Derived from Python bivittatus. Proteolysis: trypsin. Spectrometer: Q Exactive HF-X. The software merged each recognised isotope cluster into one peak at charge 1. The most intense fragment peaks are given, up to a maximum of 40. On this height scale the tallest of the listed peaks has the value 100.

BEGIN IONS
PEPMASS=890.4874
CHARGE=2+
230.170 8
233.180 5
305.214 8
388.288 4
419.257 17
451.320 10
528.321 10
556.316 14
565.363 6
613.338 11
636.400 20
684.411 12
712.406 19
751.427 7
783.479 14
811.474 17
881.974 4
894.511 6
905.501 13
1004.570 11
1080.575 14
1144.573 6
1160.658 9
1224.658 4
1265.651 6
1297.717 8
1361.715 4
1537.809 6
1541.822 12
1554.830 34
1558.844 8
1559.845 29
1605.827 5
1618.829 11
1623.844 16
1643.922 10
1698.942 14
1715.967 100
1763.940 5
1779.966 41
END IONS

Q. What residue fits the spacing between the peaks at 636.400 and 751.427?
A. The spacing of 115.027 matches aspartate (D), whose residue mass is 115.027.

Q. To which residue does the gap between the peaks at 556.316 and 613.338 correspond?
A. That is a gap of 57.022, so it matches glycine (G) (residue mass 57.021).

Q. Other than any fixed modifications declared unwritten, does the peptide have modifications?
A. The answer is yes: a TMTpro tag on the N-terminus, oxidation on M6 and a TMTpro tag on K11.

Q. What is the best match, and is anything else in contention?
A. (tmtpro)-NHGVVM(ox)ADANK(tmtpro)
Reliability: firm

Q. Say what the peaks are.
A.
m/z 305.214: cleaved tag
m/z 419.257: b(1)
m/z 451.320: y(1)
m/z 528.321: a(2)
m/z 556.316: b(2)
m/z 565.363: y(2)
m/z 613.338: b(3)
m/z 636.400: y(3)
m/z 684.411: a(4)
m/z 712.406: b(4)
m/z 751.427: y(4)
m/z 783.479: a(5)
m/z 811.474: b(5)
m/z 881.974: precursor-NH3²⁺
m/z 894.511: b(6)-CH4SO
m/z 905.501: y(6)-CH4SO
m/z 1004.570: y(7)-CH4SO
m/z 1080.575: b(8)-CH4SO
m/z 1144.573: b(8)
m/z 1160.658: y(9)-CH4SO
m/z 1224.658: y(9)
m/z 1265.651: b(10)-CH4SO
m/z 1297.717: y(10)-CH4SO
m/z 1361.715: y(10)
m/z 1779.966: precursor

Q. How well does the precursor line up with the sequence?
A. Calc. m/z 890.4870, error +0.4 ppm.